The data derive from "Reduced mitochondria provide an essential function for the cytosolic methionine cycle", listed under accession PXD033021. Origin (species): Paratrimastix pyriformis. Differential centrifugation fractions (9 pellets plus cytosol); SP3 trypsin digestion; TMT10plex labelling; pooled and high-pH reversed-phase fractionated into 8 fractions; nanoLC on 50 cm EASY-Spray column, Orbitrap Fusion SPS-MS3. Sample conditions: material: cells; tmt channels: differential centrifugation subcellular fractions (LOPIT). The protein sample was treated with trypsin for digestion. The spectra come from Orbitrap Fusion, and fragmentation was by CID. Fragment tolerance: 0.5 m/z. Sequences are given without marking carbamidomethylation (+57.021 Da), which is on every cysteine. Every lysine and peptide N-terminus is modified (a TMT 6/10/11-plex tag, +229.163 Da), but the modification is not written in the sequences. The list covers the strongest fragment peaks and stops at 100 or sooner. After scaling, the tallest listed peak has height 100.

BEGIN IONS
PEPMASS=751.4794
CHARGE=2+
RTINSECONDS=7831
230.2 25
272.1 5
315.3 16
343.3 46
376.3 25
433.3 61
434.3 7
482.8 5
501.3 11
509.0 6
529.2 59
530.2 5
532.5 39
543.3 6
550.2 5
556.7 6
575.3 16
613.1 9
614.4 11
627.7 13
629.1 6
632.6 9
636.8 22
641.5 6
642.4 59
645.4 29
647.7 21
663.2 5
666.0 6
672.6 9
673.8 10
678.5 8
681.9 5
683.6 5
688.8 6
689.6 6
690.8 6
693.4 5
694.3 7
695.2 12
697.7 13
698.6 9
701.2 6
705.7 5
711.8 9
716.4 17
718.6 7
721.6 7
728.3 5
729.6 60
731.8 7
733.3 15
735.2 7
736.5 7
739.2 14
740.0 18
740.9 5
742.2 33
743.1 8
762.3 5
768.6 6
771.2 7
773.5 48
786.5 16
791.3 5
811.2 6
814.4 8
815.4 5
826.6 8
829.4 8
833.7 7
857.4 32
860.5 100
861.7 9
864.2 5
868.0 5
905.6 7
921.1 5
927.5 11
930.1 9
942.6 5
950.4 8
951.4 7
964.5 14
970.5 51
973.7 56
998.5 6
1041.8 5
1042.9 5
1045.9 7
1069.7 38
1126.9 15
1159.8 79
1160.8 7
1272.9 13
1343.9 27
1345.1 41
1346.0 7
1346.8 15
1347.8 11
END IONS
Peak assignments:
y1: 376.3
y2: 433.3
y3: 532.5
y4: 645.4
y5: 716.4
y6: 773.5
y7: 860.5
y8: 973.7
y9: 1159.8
b1: 343.3
b2: 529.2
b3: 642.4
b4: 729.6
b5: 786.5
b6: 857.4
b7: 970.5
b8: 1069.7
b9: 1126.9
a1: 315.3
a2: 501.3
a3: 614.4
a7: 942.6
p-H2O²⁺: 742.2
y2 isotope: 434.3
b2 isotope: 530.2
y7 isotope: 861.7
y9 isotope: 1160.8
Possible identities:
  LWLSGALVGK (prob. 99%)
Mods: only the fixed ones; Precursor mass error: +0.6 ppm; Backbone bonds with an ion: 9 of 9; Protein's organism: Paratrimastix pyriformis; Stretches of unproven order: none